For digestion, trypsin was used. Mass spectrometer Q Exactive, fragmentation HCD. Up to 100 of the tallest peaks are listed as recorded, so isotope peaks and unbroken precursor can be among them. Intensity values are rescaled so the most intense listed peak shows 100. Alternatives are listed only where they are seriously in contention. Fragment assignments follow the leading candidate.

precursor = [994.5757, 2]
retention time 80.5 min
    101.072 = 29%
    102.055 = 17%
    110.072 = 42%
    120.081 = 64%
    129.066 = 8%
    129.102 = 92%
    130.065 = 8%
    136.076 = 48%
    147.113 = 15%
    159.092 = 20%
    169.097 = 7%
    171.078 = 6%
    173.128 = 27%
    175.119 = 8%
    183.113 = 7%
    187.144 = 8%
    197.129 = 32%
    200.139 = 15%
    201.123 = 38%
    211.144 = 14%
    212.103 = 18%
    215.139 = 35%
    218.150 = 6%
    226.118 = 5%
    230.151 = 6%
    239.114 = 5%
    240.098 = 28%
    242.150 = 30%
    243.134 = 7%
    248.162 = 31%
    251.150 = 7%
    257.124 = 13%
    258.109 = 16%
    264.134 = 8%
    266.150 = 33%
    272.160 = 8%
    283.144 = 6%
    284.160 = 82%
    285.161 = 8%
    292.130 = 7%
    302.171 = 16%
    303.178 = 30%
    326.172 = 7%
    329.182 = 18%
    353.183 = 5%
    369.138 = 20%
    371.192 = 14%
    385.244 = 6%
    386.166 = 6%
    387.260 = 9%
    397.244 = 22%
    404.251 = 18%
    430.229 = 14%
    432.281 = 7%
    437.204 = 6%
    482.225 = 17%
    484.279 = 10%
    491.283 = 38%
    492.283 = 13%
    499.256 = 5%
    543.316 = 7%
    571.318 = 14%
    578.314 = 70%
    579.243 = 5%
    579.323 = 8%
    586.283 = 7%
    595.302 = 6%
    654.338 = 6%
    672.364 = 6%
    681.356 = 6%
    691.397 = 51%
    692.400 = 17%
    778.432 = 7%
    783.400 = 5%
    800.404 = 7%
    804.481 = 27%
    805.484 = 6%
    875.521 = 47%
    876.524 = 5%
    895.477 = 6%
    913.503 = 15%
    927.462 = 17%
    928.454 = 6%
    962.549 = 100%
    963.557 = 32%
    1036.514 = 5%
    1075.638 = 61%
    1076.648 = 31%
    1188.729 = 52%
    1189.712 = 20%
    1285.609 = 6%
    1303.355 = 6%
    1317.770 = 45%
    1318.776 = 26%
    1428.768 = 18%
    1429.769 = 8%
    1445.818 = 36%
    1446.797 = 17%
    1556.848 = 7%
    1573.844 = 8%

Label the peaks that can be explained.
y1+ = 147.113, y2+ = 248.162, y4+ = 404.251, y5+ = 491.283, y6+ = 578.314, y7+ = 691.397, y8+ = 804.481, y9+ = 875.521, y10+ = 962.549, y11+ = 1075.638, y12+ = 1188.729, y13+ = 1317.770, y14+ = 1445.818, b2+ = 215.139, b3+ = 302.171, b5+ = 543.316, b7+ = 800.404, b8+ = 913.503, y1-H2O+ = 129.102, y2-H2O+ = 230.151, y15-NH3+ = 1556.848, y15-H2O++ = 778.432, b2-H2O+ = 197.129, b3-H2O+ = 284.160, b4-H2O+ = 397.244, b6-NH3+ = 654.338, b7-NH3+ = 783.400, b8-H2O+ = 895.477, a2+ = 187.144, internal SL-CO = 173.128, internal SL-H2O = 183.113, internal SL = 201.123, internal QE-H2O = 240.098, internal LQ = 242.150, internal EL = 243.134, internal QQ = 257.124, internal QE = 258.109, internal LSA = 272.160, internal SLQ = 329.182, internal QEL-H2O = 353.183, internal QEL = 371.192, internal LLSA = 385.244, internal QQE = 386.166, internal TSLQ = 430.229, internal QELL = 484.279, imm(Q) = 101.072, imm(E) = 102.055, b3-H2O+ M+1 = 285.161, y5+ M+1 = 492.283, y7+ M+1 = 692.400, y8+ M+1 = 805.484, y9+ M+1 = 876.524, y10+ M+1 = 963.557, y11+ M+1 = 1076.648, y13+ M+1 = 1318.776

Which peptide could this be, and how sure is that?
LTSLQQELLSALLSSGVTK
Confidence in the match: 99%

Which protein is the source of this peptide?
Hepatocyte nuclear factor 1-beta (HNF1B, P35680), residues 5 to 23.

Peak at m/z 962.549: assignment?
Peak m/z 962.549 -> y10+: the last 10 residues (SALLSSGVTK), charge 1+.

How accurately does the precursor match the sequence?
Theoretical m/z = 994.5673, thus error = +8.4 ppm.

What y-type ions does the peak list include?
y1, y2, y4, y5, y6, y7, y8, y9, y10, y11, y12, y13 and y14.